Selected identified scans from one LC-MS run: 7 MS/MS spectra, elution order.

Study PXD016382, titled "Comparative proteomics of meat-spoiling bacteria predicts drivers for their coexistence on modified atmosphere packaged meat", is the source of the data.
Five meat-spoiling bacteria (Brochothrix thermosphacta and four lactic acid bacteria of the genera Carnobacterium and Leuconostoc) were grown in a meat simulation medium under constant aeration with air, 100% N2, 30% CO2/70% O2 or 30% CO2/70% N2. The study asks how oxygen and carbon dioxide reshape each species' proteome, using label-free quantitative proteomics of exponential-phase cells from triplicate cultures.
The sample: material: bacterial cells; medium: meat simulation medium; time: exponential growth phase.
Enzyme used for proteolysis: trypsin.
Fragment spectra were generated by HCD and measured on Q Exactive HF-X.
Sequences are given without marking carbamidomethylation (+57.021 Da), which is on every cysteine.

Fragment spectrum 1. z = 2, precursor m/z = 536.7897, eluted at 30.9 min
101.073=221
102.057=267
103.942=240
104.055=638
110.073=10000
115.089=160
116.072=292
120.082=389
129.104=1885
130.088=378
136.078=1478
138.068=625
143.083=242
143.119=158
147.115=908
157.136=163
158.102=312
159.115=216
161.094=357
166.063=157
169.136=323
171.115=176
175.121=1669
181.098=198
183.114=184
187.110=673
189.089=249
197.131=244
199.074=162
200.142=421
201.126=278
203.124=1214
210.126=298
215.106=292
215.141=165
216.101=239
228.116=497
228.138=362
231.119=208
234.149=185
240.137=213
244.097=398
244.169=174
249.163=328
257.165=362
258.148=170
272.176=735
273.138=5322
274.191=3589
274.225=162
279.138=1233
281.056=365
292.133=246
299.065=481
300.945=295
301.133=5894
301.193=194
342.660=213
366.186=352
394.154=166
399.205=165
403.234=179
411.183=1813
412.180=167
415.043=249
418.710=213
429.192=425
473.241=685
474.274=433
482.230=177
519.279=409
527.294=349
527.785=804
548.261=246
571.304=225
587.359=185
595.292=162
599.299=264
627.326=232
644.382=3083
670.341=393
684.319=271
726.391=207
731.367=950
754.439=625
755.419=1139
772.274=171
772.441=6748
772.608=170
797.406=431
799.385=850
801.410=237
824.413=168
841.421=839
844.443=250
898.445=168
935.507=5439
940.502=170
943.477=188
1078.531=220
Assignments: 175.121 [y1 +R], 274.191 [y2 +V], 403.234 [y3 +E], 474.274 [y4 +A], 587.359 [y5 +L], 644.382 [y6 +G], 772.441 [y7 +Q], 935.507 [y8 +Y], 301.133 [b2 +HY], 429.192 [b3 +Q], 599.299 [b5 +GL], 670.341 [b6 +A], 799.385 [b7 +E], 898.445 [b8 +V], 257.165 [y2-NH3], 755.419 [y7-NH3], 411.183 [b3-H2O], 273.138 [a2], 571.304 [a5], 527.785 [precursor-H2O++], 143.119 [internal GL-CO], 171.115 [internal GL], 292.133 [internal YQ], 101.073 [immonium Q], 102.057 [immonium E], 110.073 [immonium H], 136.078 [immonium Y]
First choice: HYQGLAEVR
How sure: 0.99

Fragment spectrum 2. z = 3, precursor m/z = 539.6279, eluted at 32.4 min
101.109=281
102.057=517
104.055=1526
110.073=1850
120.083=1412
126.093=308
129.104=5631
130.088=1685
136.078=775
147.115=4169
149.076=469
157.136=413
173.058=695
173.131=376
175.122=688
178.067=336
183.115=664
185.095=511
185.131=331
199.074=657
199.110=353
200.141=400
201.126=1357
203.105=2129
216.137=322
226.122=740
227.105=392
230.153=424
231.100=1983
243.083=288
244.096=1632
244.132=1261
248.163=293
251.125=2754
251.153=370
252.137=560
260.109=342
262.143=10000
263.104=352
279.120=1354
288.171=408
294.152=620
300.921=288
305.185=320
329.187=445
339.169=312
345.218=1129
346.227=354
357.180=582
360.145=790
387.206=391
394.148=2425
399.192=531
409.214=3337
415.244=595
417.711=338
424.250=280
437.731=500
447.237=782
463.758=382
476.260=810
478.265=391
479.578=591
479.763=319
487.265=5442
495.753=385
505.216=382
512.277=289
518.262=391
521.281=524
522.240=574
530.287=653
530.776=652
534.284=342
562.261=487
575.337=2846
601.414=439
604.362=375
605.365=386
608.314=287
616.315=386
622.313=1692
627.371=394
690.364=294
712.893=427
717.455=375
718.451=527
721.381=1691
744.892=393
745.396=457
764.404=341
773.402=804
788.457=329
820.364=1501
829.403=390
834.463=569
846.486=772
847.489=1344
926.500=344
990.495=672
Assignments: 147.115 [y1 +K], 294.152 [y2 +M(ox)], 764.404 [y7], 447.237 [y8++ +E], 990.495 [y9 +P], 495.753 [y9++], 744.892 [y13++], 230.153 [b2 +KT], 627.371 [b5 +IFH], 129.104 [y1-H2O], 130.088 [y1-NH3], 575.337 [y5-H2O], 288.171 [y5-H2O++], 926.500 [y9-CH4SO], 463.758 [y9-CH4SO++], 712.893 [y13-CH4SO++], 305.185 [b5-H2O++], 101.109 [a1], 102.057 [immonium E], 104.055 [immonium M], 110.073 [immonium H], 120.083 [immonium F], 745.396 [y13++ iso1]
First choice: KTIFHPENGSVIM(ox)K
How sure: 0.90
Looks chimeric with: TEELKMPTK [z=2] - 231.100 [b2], 248.163 [y2], 345.218 [y3], 360.145 [b3], 476.260 [y4], 846.486 [y7]

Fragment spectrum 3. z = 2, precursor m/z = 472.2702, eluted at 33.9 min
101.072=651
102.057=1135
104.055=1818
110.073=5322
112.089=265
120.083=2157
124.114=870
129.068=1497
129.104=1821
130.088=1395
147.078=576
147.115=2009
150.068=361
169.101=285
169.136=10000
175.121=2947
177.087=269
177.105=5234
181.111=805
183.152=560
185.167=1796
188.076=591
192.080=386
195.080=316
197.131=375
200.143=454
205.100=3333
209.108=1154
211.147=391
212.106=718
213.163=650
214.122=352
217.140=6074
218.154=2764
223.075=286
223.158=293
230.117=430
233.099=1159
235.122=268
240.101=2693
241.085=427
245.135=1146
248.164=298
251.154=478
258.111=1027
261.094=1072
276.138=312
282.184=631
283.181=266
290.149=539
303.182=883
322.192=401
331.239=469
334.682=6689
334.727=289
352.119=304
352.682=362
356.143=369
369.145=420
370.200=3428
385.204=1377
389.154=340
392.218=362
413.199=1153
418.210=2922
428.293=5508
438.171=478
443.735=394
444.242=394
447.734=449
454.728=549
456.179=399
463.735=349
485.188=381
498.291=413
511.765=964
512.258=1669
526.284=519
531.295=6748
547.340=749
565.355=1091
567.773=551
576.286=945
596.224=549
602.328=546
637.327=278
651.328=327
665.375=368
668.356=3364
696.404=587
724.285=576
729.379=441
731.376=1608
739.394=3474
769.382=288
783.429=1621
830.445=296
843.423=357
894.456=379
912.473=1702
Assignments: 175.121 [y1 +R], 303.182 [y2 +Q], 418.210 [y3 +D], 602.328 [y5 +LA], 731.376 [y6 +E], 830.445 [y7 +V], 213.163 [b2 +IV], 185.167 [a2], 101.072 [immonium Q], 102.057 [immonium E], 112.089 [immonium R-NH3]
First choice: IVELADQR
How sure: 0.85
Looks chimeric with: LMEQESMHPIAK [z=3] - 147.115 [y1], 218.154 [y2], 245.135 [b2], 331.239 [y3], 428.293 [y4], 565.355 [y5], 783.429 [y7], 912.473 [y8]

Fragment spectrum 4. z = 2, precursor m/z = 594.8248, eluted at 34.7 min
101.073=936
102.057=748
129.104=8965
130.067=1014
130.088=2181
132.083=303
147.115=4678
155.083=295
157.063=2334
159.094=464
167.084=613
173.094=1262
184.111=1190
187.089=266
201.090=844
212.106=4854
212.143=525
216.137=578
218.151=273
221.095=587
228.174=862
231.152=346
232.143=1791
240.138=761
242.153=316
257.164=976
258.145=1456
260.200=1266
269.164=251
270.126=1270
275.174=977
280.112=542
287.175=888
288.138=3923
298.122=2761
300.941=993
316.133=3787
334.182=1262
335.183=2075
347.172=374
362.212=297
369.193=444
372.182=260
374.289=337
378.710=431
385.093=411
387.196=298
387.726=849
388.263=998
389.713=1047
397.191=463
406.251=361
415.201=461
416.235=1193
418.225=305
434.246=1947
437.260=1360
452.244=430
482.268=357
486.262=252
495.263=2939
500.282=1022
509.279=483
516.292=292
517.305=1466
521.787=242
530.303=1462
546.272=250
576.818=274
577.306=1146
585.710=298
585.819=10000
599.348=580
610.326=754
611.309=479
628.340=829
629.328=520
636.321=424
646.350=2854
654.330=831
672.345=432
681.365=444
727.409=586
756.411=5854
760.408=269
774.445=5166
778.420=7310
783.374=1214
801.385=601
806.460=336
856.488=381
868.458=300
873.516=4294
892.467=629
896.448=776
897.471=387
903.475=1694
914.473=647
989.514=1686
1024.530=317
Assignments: 147.115 [y1 +K], 275.174 [y2 +Q], 388.263 [y3 +L], 517.305 [y4 +E], 646.350 [y5 +E], 774.445 [y6 +K], 387.726 [y6++], 873.516 [y7 +V], 437.260 [y7++], 530.303 [y8++ +W], 316.133 [b2 +EW], 415.201 [b3 +V], 672.345 [b5 +KE], 801.385 [b6 +E], 914.473 [b7 +L], 129.104 [y1-H2O], 130.088 [y1-NH3], 257.164 [y2-H2O], 258.145 [y2-NH3], 500.282 [y4-NH3], 628.340 [y5-H2O], 629.328 [y5-NH3], 856.488 [y7-NH3], 521.787 [y8-NH3++], 298.122 [b2-H2O], 397.191 [b3-H2O], 654.330 [b5-H2O], 783.374 [b6-H2O], 1024.530 [b8-H2O], 102.057 [a1], 288.138 [a2], 585.819 [precursor-H2O++], 228.174 [internal VK], 242.153 [internal LQ], 372.182 [internal EEL], 387.196 [internal KEE], 486.262 [internal VKEE], 101.073 [immonium Q], 159.094 [immonium W]
First choice: EWVKEELQK
How sure: 0.99

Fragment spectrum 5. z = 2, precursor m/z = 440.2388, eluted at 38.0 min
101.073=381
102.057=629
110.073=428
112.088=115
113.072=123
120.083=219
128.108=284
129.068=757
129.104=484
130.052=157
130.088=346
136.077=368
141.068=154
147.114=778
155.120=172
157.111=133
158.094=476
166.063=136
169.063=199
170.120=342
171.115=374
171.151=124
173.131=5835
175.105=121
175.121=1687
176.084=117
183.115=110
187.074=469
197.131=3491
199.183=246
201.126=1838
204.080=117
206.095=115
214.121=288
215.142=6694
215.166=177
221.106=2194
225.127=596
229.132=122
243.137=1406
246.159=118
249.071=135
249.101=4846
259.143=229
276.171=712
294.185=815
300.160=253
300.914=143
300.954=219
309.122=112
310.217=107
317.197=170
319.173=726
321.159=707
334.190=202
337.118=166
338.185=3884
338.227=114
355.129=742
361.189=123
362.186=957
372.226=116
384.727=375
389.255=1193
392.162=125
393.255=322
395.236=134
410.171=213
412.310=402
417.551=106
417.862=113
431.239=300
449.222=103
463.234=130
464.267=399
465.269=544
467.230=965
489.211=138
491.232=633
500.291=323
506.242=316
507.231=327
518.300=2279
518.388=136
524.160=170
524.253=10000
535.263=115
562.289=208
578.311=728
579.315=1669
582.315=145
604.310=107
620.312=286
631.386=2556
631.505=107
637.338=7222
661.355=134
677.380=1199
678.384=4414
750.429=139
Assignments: 175.121 [y1 +R], 338.185 [y2 +Y], 467.230 [y3 +E], 524.253 [y4 +G], 637.338 [y5 +L], 319.173 [y5++], 750.429 [y6 +I], 243.137 [b2 +EI], 157.111 [y1-H2O], 158.094 [y1-NH3], 321.159 [y2-NH3], 449.222 [y3-H2O], 506.242 [y4-H2O], 507.231 [y4-NH3], 620.312 [y5-NH3], 225.127 [b2-H2O], 395.236 [b4-H2O], 102.057 [a1], 215.142 [a2], 169.063 [internal GE-H2O], 171.115 [internal LG], 187.074 [internal GE], 300.160 [internal LGE], 112.088 [immonium R-NH3], 136.077 [immonium Y]
First choice: EILGEYR
How sure: 0.99

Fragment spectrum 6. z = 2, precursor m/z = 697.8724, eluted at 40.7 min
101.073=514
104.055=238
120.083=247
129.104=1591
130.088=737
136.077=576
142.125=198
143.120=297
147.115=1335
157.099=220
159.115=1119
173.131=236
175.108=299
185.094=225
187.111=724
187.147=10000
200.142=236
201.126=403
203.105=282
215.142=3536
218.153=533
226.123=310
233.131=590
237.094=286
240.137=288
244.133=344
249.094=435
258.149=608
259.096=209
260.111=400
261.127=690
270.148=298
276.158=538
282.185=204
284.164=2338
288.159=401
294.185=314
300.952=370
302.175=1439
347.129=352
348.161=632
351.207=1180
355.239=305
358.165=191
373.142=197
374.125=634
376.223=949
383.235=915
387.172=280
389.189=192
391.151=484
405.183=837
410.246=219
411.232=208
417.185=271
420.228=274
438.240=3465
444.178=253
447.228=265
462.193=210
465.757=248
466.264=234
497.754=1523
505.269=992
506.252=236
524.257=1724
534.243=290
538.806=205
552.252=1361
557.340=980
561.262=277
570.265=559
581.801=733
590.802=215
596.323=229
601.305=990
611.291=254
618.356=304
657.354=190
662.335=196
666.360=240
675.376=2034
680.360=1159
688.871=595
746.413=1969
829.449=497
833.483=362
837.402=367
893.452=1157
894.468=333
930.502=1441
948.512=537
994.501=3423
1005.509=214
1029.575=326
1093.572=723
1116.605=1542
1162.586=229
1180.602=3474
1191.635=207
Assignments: 147.115 [y1 +K], 218.153 [y2 +A], 376.223 [y4 +GT], 505.269 [y5 +E], 618.356 [y6 +I], 675.376 [y7 +G], 746.413 [y8 +A], 893.452 [y9 +M(ox)], 447.228 [y9++], 994.501 [y10 +T], 497.754 [y10++], 1093.572 [y11 +V], 1180.602 [y12 +S], 590.802 [y12++], 215.142 [b2 +TI], 302.175 [b3 +S], 129.104 [y1-H2O], 130.088 [y1-NH3], 200.142 [y2-H2O], 201.126 [y2-NH3], 829.449 [y9-CH4SO], 930.502 [y10-CH4SO], 465.757 [y10-CH4SO++], 1029.575 [y11-CH4SO], 1116.605 [y12-CH4SO], 1162.586 [y12-H2O], 581.801 [y12-H2O++], 284.164 [b3-H2O], 383.235 [b4-H2O], 187.147 [a2], 688.871 [precursor-H2O++], 159.115 [internal SV-CO], 187.111 [internal SV], 249.094 [internal TM(ox)], 270.148 [internal SVT-H2O], 288.159 [internal SVT], 348.161 [internal VTM(ox)], 389.189 [internal M(ox)AGI], 104.055 [immonium M]
First choice: TISVTM(ox)AGIEGTAK
How sure: 0.99
Looks chimeric with: TTDKDYLPAIEK [z=2] - 203.105 [b2], 276.158 [y2], 557.340 [y5], 561.262 [b5], 833.483 [y7], 948.512 [y8], 1005.509 [b9], 1191.635 [y10]

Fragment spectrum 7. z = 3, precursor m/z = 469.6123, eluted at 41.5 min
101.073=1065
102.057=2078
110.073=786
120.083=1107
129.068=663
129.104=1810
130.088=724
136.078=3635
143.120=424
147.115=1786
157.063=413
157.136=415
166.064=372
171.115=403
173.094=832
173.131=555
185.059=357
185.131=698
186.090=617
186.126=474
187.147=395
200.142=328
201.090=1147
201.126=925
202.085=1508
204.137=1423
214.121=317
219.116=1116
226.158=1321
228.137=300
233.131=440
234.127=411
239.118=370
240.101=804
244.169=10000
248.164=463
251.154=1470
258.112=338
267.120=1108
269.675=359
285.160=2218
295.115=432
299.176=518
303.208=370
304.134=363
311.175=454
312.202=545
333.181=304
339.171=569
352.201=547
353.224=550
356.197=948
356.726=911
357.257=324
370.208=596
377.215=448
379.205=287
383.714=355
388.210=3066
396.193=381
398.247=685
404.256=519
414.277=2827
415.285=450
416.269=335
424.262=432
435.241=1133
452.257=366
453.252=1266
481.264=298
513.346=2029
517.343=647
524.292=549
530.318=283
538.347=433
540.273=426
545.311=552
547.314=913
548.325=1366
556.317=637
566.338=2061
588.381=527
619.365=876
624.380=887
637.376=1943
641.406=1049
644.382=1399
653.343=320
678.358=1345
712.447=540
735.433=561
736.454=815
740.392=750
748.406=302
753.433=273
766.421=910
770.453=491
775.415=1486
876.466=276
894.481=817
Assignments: 147.115 [y1 +K], 244.169 [y2 +P], 357.257 [y3 +I], 414.277 [y4 +G], 513.346 [y5 +V], 641.406 [y6 +Q], 770.453 [y7 +E], 251.154 [b2 +IH], 352.201 [b3 +T], 453.252 [b4 +T], 566.338 [b5 +L], 637.376 [b6 +A], 766.421 [b7 +E], 383.714 [b7++], 894.481 [b8 +Q], 129.104 [y1-H2O], 130.088 [y1-NH3], 226.158 [y2-H2O], 624.380 [y6-NH3], 377.215 [y7-NH3++], 435.241 [b4-H2O], 548.325 [b5-H2O], 619.365 [b6-H2O], 748.406 [b7-H2O], 876.466 [b8-H2O], 285.160 [internal QVG], 398.247 [internal QVGI], 101.073 [immonium Q], 102.057 [immonium E], 110.073 [immonium H]
First choice: IHTTLAEQVGIPK
How sure: 0.99